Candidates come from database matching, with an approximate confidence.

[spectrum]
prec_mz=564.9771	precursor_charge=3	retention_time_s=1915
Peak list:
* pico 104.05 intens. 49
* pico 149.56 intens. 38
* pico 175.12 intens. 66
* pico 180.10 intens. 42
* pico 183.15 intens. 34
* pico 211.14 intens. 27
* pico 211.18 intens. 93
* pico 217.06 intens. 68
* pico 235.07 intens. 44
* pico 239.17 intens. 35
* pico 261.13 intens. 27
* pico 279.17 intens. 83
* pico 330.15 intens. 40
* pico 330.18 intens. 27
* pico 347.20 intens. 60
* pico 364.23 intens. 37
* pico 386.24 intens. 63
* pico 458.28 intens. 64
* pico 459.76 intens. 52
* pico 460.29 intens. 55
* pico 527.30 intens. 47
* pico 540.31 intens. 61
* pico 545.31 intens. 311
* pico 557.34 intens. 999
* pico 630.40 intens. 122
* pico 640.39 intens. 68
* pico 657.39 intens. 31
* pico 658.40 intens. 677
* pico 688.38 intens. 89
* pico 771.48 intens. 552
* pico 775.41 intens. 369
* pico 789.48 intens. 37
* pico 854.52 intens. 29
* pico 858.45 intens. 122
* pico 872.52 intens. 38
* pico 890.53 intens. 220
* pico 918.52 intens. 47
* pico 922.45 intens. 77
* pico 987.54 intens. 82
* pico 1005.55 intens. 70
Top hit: [+229.1629]-VESILM[+15.9949]SMPLTAR (confident, 99%)
Mods: a TMT 6/10/11-plex tag on the N-terminus and oxidation on M6; Molecular formula: C70[13C]4H130N17[15N]O22S2; Monoisotopic mass: 1691.9153 Da; Precursor mass error: -3.4 ppm; Cleavages seen: 10 of 12; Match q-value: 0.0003; From protein: coproporphyrinogen oxidase (CTHT_0005000, G0RY10); Species: Chaetomium thermophilum; Observed mass: 1691.909 Da; Residues the ladder does not order: V1-E2, T11-A12
Ions assigned: immonium M at 104.05, y_1 at 175.12, internal PL-CO at 183.15, internal PL at 211.14, internal M[+15.9949]S-H2O at 217.06, internal M[+15.9949]S at 235.07, internal LM[+15.9949] at 261.13, y_5++ at 279.17, y_3-NH3 at 330.18, y_3 at 347.20, b_2 at 458.28, y_4 at 460.29, b_3-H2O at 527.30, y_5-NH3 at 540.31, b_3 at 545.31, y_5 at 557.34, a_4 at 630.40, b_4-H2O at 640.39, b_4 at 658.40, y_6 at 688.38, b_5 at 771.48, y_7 at 775.41, b_6-CH4SO at 854.52, y_8-CH4SO at 858.45, b_6 at 918.52, y_8 at 922.45, b_7-H2O at 987.54, b_7 at 1005.55

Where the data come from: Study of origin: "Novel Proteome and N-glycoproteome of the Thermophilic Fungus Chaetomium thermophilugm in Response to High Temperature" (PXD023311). Species: Thermochaetoides thermophila. The sample: strain: CGMCC 3.17990; material: mycelium; medium: CCM medium; time: 3 days growth; temperature: 30, 50 and 55 °C mixed in one TMT set; fraction: 12. Cleavage enzyme: trypsin. Recorded with HCD fragmentation (instrument: Q Exactive Plus).